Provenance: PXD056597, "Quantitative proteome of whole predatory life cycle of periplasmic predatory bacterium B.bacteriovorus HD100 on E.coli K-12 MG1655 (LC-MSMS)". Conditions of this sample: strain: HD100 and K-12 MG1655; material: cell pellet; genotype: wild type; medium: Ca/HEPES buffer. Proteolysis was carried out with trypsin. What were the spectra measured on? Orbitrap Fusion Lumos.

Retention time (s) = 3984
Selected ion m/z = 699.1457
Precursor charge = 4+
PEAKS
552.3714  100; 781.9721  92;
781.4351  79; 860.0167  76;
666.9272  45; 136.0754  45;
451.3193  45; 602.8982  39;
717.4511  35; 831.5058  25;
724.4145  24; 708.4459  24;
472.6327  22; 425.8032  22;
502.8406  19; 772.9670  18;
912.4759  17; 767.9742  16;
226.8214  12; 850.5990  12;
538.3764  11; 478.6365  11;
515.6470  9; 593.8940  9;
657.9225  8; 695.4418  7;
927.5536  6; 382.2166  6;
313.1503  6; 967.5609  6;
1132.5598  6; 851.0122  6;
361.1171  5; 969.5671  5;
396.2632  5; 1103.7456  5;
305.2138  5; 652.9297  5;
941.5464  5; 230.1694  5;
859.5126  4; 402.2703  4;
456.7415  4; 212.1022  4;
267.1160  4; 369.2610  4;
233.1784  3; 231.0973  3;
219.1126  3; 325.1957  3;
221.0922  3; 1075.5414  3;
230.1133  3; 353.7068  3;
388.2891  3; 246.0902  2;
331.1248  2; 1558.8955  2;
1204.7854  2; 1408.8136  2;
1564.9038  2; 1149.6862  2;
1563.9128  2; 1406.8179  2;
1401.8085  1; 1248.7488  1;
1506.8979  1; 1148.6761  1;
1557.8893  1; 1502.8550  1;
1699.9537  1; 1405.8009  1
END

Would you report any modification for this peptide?
Yes: a TMTpro tag on the N-terminus, a TMTpro tag on K1 and a TMTpro tag on K18.

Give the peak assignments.
y1 +K[+304.2071] (451.3193), y2 +T (552.3714), y4 +GD (724.4145), y5 +G (781.4351), y6 +M (912.4759), y6++ (456.7415), y7 +Y (1075.5414), y8 +G (1132.5598), b1++ +[+304.2071]-K[+304.2071] (369.2610), b2 +L (850.5990), b2++ (425.8032), b4++ +PG (502.8406), b5 +V (1103.7456), b6 +T (1204.7854), b6++ (602.8982), b7++ +Q (666.9272), b8++ +T (717.4511), b9++ +E (781.9721), b10++ +V (831.5058), b11++ +G (860.0167), b12++ +Y (941.5464), y3-H2O++ (325.1957), y4-H2O++ (353.7068), y5-H2O++ (382.2166), b6-H2O++ (593.8940), b7-H2O++ (657.9225), b8-H2O++ (708.4459), b9-H2O++ (772.9670), b11-H2O++ (851.0122), int(TQ-H2O) (212.1022), int(GY) (221.0922), int(TQ) (230.1133), int(TE) (231.0973), int(MGG) (246.0902), int(GGDT) (331.1248), int(MGGD) (361.1171), immonium Y (136.0754), whole tag (305.2138)

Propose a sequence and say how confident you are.
[+304.2071]-K[+304.2071]LPGVTQTEVGYMGGDTK[+304.2071]
Posterior probability: 99%